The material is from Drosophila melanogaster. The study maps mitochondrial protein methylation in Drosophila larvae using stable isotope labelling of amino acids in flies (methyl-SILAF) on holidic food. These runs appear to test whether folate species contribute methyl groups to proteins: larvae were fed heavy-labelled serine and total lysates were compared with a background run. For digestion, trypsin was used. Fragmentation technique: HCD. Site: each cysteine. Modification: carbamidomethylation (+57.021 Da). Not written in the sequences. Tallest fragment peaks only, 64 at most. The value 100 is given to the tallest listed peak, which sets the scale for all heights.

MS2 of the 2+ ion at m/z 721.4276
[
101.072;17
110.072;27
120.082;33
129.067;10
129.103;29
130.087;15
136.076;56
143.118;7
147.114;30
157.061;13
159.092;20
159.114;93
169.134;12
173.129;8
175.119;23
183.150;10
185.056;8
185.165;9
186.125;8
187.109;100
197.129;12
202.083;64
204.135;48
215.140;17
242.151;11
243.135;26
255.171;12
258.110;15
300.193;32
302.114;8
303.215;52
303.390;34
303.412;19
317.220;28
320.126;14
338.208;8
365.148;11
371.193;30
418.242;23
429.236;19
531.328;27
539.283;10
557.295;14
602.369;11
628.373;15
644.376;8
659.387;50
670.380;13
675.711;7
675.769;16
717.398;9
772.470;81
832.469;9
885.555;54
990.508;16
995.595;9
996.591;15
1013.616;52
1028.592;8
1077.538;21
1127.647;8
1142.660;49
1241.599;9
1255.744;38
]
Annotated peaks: 187.109 b2, 159.114 a2, 772.470 y6, 885.555 y7, 1013.616 y8, 303.215 y2, 659.387 y5, 1142.660 y9, 1255.744 y10, 300.193 b3, 147.114 y1, 371.193 internal-LEQ, 129.103 y1-18, 531.328 y4, 243.135 internal-LE, 418.242 y3, 429.236 b4, 101.072 immonium Q, 215.140 internal-LE-28, 130.087 y1-17, 628.373 y10^2, 258.110 internal-EQ, 996.591 y8-17, 557.295 b5, 670.380 b6, 242.151 internal-QL, 539.283 b5-18, 995.595 y8-18
First choice: SVLEQLLQIDRK - confident
Modified residues: none
Calculated mass: 1440.8300 Da
Precursor mass error: +7.4 ppm
Intensity explained: 60%
Cleavages seen: 10 of 11
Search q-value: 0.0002
From protein: Probable cytochrome P450 12c1, mitochondrial (Cyp12c1, Q9VVR9)
Location: 300-311
Species: Drosophila melanogaster
Measured neutral mass: 1440.841 Da
Probably mixed in: SNYSSWDWVIGK [z=2] - 202.083 b2, 204.135 y2, 317.220 y3, 365.148 b3, 602.369 y5, 717.398 y6, 990.508 y8, 1077.538 y9